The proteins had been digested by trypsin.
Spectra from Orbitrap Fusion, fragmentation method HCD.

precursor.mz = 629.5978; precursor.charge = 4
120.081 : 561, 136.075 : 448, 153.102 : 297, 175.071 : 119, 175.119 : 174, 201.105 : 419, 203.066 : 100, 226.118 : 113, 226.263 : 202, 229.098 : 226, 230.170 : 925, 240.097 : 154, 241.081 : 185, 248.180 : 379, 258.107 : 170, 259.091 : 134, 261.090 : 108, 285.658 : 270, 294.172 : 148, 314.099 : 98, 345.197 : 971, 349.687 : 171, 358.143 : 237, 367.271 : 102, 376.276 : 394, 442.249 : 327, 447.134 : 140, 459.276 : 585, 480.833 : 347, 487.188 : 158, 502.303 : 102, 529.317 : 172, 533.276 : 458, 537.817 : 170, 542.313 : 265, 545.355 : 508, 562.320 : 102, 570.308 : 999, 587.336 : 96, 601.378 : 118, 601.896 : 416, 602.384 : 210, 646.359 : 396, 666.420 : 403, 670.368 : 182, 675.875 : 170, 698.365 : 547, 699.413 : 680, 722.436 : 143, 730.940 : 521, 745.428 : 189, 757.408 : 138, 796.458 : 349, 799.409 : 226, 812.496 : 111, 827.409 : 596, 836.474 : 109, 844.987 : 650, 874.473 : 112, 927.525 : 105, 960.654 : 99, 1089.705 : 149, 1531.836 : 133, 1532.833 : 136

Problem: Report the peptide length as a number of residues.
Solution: It has 15 residues.

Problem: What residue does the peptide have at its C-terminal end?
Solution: Residue: lysine (K).

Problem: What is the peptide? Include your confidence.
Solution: (tmt)-DPQQEPMEEIENLK(tmt)K(tmt)
Posterior probability: 99%

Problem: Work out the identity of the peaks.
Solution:
376.28  y1
367.27  y2++
960.65  y4
480.83  y4++
1089.71  y5
545.36  y5++
601.90  y6++
666.42  y7++
730.94  y8++
796.46  y9++
844.99  y10++
345.20  b1
442.25  b2
570.31  b3
698.37  b4
827.41  b5
836.47  y10-NH3++
542.31  a3
670.37  a4
799.41  a5
201.11  int(PM-CO)
226.12  int(PQ)
229.10  int(PM)
240.10  int(QE-H2O)
241.08  int(EE-H2O)
258.11  int(QE)
259.09  int(EE)
261.09  int(ME)
358.14  int(EPM)
487.19  int(EPME)
230.17  tag ion

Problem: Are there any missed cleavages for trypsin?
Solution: Cleavage was missed after K14, for a total of 1.